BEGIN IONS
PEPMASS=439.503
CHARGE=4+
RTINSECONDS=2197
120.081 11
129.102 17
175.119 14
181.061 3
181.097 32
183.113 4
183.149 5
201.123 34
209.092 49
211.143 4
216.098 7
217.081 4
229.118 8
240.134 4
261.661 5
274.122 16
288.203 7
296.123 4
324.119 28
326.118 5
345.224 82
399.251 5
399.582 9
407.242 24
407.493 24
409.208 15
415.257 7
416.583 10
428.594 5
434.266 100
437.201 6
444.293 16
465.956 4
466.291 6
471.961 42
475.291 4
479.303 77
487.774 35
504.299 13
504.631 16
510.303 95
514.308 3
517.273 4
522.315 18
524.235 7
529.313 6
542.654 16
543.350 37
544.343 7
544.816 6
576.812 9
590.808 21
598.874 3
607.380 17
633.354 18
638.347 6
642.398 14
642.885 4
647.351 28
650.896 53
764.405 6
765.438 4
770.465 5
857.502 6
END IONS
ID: EPDLSQKPRFLVGLR
Conf.: 99%
PTMs: none; Theoretical neutral mass: 1753.9839 Da; Explained intensity: 70%; Cleavages seen: 11 of 14; Precursor neutral mass: 1753.983 Da; Order not fixed by the main ion series: P8-L11
Labelled peaks: y1 at 175.119; y2 at 288.203; y3 at 345.224; y4 at 444.293; y8^2 at 479.303; y9^2 at 543.350; y10^2 at 607.380; y11^2 at 650.896; y11^3 at 434.266; y12^3 at 471.961; y13^3 at 510.303; y14^3 at 542.654; y14^4 at 407.242; b2-H2O at 209.092; b3-H2O at 324.119; b4-H2O at 437.201; b5-H2O at 524.235; b9-H2O^2 at 517.273; b10-H2O^2 at 590.808; b11-H2O^2 at 647.351; internal LS-H2O at 183.113; internal LS at 201.123; internal SQ at 216.098; internal DL at 229.118; Imm-F at 120.081; y14^4 M+1 at 407.493

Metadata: Sample conditions: run type: standard. The spectra were recorded with HCD fragmentation. The peptides are synthetic standards.